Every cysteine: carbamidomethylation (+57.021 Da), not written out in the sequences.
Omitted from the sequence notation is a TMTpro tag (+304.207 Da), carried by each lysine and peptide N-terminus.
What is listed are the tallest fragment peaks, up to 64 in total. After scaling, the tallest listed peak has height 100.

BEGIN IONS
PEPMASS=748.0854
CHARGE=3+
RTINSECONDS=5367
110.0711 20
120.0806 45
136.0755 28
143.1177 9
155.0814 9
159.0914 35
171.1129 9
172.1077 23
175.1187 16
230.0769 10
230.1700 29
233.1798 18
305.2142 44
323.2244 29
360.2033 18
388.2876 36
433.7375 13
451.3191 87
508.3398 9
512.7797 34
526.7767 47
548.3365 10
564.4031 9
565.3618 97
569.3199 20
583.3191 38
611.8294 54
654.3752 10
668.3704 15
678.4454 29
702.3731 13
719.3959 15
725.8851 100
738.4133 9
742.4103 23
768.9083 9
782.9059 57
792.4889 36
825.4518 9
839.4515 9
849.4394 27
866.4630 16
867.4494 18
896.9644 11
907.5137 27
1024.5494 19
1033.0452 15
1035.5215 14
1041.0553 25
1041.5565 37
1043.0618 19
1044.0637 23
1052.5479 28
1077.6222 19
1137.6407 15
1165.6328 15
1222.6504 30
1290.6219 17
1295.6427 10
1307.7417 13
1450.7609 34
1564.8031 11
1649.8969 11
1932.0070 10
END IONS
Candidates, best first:
- REEFWLGLDNLNK (confidence 0.99)
Mods: only the fixed ones
Elemental formula: C90[13C]14H162N22[15N]4O28
Calculated monoisotopic mass: 2241.2403 Da
Precursor mass error: -2.6 ppm
Cleavages seen: 10 of 12
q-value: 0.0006
Protein: Tenascin (TNC, P24821)
Residues: 2051-2063
Protein's organism: Homo sapiens
Measured neutral mass: 2241.234 Da
Residues the ladder does not order: R1-E3
Interpreted peaks: 451.32 (y1), 565.36 (y2), 678.45 (y3), 792.49 (y4), 907.51 (y5), 1077.62 (y7), 719.40 (b3), 360.20 (b3(2+)), 866.46 (b4), 433.74 (b4(2+)), 1052.55 (b5), 526.78 (b5(2+)), 1165.63 (b6), 583.32 (b6(2+)), 1222.65 (b7), 611.83 (b7(2+)), 668.37 (b8(2+)), 1450.76 (b9), 725.89 (b9(2+)), 1564.80 (b10), 782.91 (b10(2+)), 839.45 (b11(2+)), 548.34 (y2-17), 702.37 (b3-17), 849.44 (b4-17), 1035.52 (b5-17), 1024.55 (a5), 1137.64 (a6), 742.41 (precursor-17(3+)), 143.12 (int LG-28), 171.11 (int LG), 230.08 (int DN), 120.08 (imm. F), 159.09 (imm. W), 305.21 (tag ion)

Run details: The sample analysed here came from Homo sapiens. Proteins were digested with trypsin. MS instrument: Orbitrap Exploris 480 | fragmentation: HCD.